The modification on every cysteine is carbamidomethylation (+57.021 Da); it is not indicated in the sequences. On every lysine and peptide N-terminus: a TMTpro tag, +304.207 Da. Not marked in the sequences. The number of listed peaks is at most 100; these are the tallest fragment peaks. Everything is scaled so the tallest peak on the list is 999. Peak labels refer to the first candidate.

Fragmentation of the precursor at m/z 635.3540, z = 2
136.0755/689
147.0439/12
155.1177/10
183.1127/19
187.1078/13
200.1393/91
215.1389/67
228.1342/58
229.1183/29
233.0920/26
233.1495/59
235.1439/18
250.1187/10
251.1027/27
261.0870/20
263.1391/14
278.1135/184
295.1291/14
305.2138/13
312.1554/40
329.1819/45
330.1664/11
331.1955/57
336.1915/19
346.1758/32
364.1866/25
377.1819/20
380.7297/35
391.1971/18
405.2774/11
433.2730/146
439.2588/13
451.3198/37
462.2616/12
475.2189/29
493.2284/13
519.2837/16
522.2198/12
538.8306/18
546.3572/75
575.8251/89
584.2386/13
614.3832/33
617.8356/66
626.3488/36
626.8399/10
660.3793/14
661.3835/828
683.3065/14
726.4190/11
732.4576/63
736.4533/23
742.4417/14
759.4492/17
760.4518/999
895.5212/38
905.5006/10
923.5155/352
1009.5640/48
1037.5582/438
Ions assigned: y2+ (233.15), b1+ (433.27), b2+ (546.36), b3+ (661.38), b4+ (760.45), b5+ (923.52), b6+ (1037.56), y2-H2O+ (215.14), y3-H2O+ (329.18), y3-NH3+ (330.17), y4-NH3+ (493.23), b4-H2O+ (742.44), b5-H2O+ (905.50), a1+ (405.28), a4+ (732.46), a5+ (895.52), a6+ (1009.56), p-H2O++ (626.35), p-NH3++ (626.84), int NL-CO (200.14), int NL (228.13), int LD (229.12), int VY-CO (235.14), int YN-CO (250.12), int VY (263.14), int YN (278.11), int VYN (377.18), int YNL (391.20), Imm-Y (136.08), cleaved tag (305.21)
Shortlist:
* QLDVYNLT [0.99]
Modified residues: only the fixed ones
Elemental formula: C51[13C]7H93N11[15N]2O18
Theoretical neutral mass: 1268.6937 Da
Precursor error: -0.2 ppm
Bond coverage: 6 of 7
Species: Mus musculus
Order not fixed by the main ion series: L7-T8

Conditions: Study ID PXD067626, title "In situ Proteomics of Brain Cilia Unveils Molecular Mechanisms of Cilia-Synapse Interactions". The biological material was derived from Mus musculus. Sample conditions: extract: streptavidin-enriched biotinylated proteins; fraction: fraction 4. Proteins were cut into peptides with trypsin. Dissociation method: HCD.